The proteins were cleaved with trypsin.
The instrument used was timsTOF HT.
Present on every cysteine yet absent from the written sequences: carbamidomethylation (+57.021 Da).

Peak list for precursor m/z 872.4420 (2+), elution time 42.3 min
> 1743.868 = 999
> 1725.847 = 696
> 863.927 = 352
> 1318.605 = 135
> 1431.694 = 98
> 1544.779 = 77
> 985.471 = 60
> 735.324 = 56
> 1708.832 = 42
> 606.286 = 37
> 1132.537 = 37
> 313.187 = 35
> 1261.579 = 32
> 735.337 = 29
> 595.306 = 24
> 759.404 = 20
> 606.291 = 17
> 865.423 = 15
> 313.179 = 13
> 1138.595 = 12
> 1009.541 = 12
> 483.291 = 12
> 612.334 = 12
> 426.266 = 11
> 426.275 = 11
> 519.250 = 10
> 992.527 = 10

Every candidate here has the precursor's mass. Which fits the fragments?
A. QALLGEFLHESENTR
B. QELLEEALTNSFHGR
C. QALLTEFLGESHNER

Which one? A, QALLGEFLHESENTR.

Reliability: 0.99
Fragment matches: 1743.868: parent, 863.927: parent-NH3^2, 1318.605: y_11, 1431.694: y_12, 1544.779: y_13, 985.471: y_8, 735.324: y_6, 606.286: y_5, 1132.537: y_9, 313.187: b_3, 1261.579: y_10, 595.306: b_6-NH3, 759.404: b_7, 1138.595: b_10, 1009.541: b_9, 483.291: b_5, 612.334: b_6, 426.275: b_4, 519.250: y_4, 992.527: b_9-NH3